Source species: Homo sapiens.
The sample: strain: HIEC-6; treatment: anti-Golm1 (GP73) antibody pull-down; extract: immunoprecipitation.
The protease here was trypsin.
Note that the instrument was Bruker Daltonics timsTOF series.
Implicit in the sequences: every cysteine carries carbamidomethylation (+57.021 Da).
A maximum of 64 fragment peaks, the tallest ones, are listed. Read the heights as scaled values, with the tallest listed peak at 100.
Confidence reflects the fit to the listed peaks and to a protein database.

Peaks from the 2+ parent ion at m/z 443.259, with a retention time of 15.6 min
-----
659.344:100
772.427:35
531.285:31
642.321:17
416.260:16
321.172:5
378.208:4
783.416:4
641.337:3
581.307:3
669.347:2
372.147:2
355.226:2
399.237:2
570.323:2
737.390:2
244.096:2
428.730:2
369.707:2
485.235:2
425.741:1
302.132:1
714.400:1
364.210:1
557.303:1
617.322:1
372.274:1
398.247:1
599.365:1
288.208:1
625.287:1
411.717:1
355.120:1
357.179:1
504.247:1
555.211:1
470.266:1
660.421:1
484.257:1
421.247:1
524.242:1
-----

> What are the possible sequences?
{"LLQDQLR": "99%"}

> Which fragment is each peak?
416.260 [y3], 531.285 [y4], 659.344 [y5], 772.427 [y6], 398.247 [y3-H2O], 399.237 [y3-NH3], 641.337 [y5-H2O], 642.321 [y5-NH3], 321.172 [y5-H2O²⁺], 378.208 [y6-NH3²⁺], 372.147 [internal-QDQ], 485.235 [internal-LQDQ]